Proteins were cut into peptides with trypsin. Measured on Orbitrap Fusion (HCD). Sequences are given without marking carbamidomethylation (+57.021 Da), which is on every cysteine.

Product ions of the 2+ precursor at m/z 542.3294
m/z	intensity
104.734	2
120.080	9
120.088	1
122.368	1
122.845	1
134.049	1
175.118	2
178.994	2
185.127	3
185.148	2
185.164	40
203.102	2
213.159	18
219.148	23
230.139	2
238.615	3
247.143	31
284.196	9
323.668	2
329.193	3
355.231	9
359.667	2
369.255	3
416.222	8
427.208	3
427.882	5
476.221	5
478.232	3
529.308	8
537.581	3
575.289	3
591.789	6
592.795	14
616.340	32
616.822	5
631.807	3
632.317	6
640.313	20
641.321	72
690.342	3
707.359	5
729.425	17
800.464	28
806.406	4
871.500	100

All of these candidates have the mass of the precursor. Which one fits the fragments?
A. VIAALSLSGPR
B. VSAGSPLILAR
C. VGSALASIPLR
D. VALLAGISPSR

A. For the b and y ions, the match counts are 11 for A, 1 for B, 1 for C and 4 for D.

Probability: 99%
Assignments: 175.12 -> y1; 185.13 -> internal-IA; 185.16 -> a2; 213.16 -> b2; 284.20 -> b3; 329.19 -> y3; 355.23 -> b4; 416.22 -> y4; 529.31 -> y5; 616.34 -> y6; 729.43 -> y7; 800.46 -> y8; 871.50 -> y9